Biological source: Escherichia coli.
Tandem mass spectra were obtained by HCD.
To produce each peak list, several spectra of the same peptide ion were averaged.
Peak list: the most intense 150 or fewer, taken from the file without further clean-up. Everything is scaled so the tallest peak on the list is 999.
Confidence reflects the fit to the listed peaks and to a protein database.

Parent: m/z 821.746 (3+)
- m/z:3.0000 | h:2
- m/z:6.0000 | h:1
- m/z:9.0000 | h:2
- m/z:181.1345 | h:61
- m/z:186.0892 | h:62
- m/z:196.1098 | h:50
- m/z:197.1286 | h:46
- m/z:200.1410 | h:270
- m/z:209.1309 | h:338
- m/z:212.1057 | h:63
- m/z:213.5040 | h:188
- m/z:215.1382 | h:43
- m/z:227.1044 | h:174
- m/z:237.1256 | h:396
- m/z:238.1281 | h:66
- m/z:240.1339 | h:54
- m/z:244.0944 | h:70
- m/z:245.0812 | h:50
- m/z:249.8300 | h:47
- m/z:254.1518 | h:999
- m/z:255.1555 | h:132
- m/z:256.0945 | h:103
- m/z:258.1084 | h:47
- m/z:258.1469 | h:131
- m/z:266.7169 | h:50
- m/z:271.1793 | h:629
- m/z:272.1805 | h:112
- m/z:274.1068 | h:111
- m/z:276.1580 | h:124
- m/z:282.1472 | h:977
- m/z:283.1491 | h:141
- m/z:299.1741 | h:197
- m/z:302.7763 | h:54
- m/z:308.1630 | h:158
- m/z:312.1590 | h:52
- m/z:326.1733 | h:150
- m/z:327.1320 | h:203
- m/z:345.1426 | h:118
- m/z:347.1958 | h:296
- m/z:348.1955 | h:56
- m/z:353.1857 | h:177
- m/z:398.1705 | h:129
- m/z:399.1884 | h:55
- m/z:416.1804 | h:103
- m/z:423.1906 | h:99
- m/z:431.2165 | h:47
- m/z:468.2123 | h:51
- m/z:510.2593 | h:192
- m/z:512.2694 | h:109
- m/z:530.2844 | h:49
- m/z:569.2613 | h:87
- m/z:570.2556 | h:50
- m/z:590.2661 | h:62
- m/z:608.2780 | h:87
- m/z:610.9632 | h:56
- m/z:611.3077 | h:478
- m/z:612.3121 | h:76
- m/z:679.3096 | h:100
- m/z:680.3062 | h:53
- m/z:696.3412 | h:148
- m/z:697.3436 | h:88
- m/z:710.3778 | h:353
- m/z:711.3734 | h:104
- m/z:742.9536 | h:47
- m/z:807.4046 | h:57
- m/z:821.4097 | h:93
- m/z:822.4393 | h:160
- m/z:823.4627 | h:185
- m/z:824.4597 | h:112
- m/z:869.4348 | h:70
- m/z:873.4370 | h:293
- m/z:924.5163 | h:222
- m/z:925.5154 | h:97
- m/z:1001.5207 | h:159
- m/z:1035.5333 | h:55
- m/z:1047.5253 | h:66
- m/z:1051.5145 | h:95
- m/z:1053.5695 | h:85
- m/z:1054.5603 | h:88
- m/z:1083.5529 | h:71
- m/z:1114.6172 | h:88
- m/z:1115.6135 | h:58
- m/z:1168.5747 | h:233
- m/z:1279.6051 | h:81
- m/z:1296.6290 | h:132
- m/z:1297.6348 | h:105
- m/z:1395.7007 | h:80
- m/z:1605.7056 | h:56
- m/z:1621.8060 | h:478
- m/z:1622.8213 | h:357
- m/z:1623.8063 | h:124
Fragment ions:
276.1580 → y2 +EK
347.1958 → y3 +A
510.2593 → y4 +Y
611.3077 → y5 +T
710.3778 → y6 +V
823.4627 → y7 +L
924.5163 → y8 +T
1168.5747 → y10 +DE
1395.7007 → y12 +VQ
1621.8060 → y14 +PE
1047.5253 → y19++
186.0892 → b1 +(cam)-Q
299.1741 → b2 +L
258.1469 → y2-H2O
1279.6051 → y11-NH3
282.1472 → b2-NH3
353.1857 → b3-NH3
468.2123 → b4-NH3
696.3412 → b7-H2O
1051.5145 → b10-NH3
271.1793 → a2
197.1286 → internal-TL-H2O
200.1410 → internal-AK
215.1382 → internal-TL
227.1044 → internal-PE
244.0944 → internal-QD
245.0812 → internal-DE
256.0945 → internal-DGT-H2O
274.1068 → internal-DGT
308.1630 → internal-PEV-H2O
326.1733 → internal-PEV
345.1426 → internal-ADGT
569.2613 → internal-PEVQD
272.1805 → a2 isotope
283.1491 → b2-NH3 isotope
348.1955 → y3 isotope
570.2556 → internal-PEVQD isotope
612.3121 → y5 isotope
697.3436 → b7-H2O isotope
711.3734 → y6 isotope
824.4597 → y7 isotope
925.5154 → y8 isotope
1622.8213 → y14 isotope
1623.8063 → y14 2nd isotope
Top candidate: (cam)-QLADGTAKPEVQDETLVTYAEK
ID confidence: high, 99%
Runners-up: nothing close
PTMs: carbamidomethylation on the N-terminus; Cleavages seen: 13 of 21; Protein match: Methionyl-tRNA formyltransferase (fmt, P23882); Order not shown by the fragments: D4-K8, P9-E10, V11-Q12, D13-E14, E21-K22